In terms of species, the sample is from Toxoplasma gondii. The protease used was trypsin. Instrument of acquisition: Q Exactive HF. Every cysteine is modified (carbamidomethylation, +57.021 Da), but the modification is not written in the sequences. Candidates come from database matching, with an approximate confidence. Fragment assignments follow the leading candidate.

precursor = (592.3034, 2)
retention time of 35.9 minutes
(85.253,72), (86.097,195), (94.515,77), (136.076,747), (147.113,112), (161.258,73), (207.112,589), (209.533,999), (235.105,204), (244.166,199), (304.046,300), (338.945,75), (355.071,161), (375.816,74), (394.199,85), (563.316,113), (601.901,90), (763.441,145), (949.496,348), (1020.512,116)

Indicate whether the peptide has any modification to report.
No.

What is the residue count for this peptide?
Number of residues: 11.

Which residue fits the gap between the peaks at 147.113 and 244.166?
The gap comes to 97.053. The residue that fits is proline (P), residue mass 97.053.

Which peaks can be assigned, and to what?
* 136.076 = immonium Y
* 147.113 = y1
* 207.112 = a2
* 235.105 = b2
* 244.166 = y2
* 563.316 = y5
* 763.441 = y7
* 949.496 = y9

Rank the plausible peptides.
YAGETVATFPK
Reliability: almost certain
Alternatives: none

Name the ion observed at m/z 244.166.
It is y2 at m/z 244.166: the last 2 residues (PK), charge 1+.